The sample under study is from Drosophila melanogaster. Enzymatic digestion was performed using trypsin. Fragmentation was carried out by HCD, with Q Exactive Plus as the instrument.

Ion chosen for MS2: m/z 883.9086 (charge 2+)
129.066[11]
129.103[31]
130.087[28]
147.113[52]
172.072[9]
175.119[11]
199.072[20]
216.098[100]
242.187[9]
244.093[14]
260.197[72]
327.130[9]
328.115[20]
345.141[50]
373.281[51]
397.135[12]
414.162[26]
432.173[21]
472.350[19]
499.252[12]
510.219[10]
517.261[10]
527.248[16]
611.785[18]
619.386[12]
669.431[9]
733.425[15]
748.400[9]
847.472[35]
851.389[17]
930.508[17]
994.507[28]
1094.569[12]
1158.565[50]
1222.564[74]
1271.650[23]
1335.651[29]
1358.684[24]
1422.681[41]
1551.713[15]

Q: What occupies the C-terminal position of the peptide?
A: That is lysine (K).

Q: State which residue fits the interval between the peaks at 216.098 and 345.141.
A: The match is glutamate (E): gap 129.043, residue mass 129.043.

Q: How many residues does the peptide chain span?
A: It contains 14 residues.

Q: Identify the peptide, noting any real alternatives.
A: TNESLC(+125.05)M(+15.99)NNM(+15.99)VILK
ID confidence: firm

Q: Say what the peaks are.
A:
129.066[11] unassigned
129.103[31] y1-H2O
130.087[28] y1-NH3
147.113[52] y1
172.072[9] unassigned
175.119[11] unassigned
199.072[20] b2-NH3
216.098[100] b2
242.187[9] y2-H2O
244.093[14] internal-NE
260.197[72] y2
327.130[9] b3-H2O
328.115[20] b3-NH3
345.141[50] b3
373.281[51] y3
397.135[12] unassigned
414.162[26] b4-H2O
432.173[21] b4
472.350[19] y4
499.252[12] unassigned
510.219[10] unassigned
517.261[10] unassigned
527.248[16] b5-H2O
611.785[18] y9++
619.386[12] y5
669.431[9] y6-CH4SO
733.425[15] y6
748.400[9] unassigned
847.472[35] y7
851.389[17] unassigned
930.508[17] y8-CH4SO
994.507[28] y8
1094.569[12] unassigned
1158.565[50] y9-CH4SO
1222.564[74] y9
1271.650[23] y10-CH4SO
1335.651[29] y10
1358.684[24] y11-CH4SO
1422.681[41] y11
1551.713[15] y12

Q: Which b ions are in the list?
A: b2, b3 and b4.

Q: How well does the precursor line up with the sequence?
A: The deviation from the calculated m/z of 883.9097 is -1.3 ppm.

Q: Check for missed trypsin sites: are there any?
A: Zero missed sites.

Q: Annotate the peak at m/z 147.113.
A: It is y1 at m/z 147.113: the last residue (K), charge 1+.